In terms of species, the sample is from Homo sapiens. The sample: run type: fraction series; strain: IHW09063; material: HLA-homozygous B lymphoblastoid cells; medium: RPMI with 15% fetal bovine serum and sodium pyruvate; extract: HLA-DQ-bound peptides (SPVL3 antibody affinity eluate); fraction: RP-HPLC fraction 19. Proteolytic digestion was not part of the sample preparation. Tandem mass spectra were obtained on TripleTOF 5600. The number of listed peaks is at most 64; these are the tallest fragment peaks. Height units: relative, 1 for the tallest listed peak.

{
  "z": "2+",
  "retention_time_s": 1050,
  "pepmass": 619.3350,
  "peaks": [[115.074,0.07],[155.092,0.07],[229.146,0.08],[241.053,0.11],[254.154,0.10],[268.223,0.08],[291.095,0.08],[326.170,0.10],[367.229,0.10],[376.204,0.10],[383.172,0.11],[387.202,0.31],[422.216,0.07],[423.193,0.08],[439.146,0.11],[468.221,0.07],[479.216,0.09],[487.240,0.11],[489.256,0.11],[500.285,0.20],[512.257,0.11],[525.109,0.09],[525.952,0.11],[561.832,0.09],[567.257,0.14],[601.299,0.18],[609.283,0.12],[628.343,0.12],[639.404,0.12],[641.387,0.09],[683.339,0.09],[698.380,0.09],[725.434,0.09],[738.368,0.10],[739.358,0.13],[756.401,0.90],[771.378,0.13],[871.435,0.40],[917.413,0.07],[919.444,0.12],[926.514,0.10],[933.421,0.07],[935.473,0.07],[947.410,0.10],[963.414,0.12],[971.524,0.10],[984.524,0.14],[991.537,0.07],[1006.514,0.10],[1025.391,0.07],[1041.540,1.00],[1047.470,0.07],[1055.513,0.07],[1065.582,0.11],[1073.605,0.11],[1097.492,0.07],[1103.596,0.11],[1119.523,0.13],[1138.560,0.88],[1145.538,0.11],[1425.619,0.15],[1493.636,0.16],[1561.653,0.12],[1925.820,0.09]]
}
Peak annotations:
387.202,y3
500.285,y4
628.343,y5
756.401,y7
871.435,y8
984.524,y9
1041.540,y10
1138.560,y11
254.154,b3
367.229,b4
738.368,b8
739.358,y7-NH3
512.257,y10-H2O++
Peptide matches:
1. VPGLDGAQIPRD (very strong)
PTMs: none
Chemical formula: C53H88N16O18
Theoretical neutral mass: 1236.6463 Da
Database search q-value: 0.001
Taxon: Homo sapiens
Precursor neutral mass: 1236.655 Da
Residues whose order the peaks leave open: G6-A7, P10-D12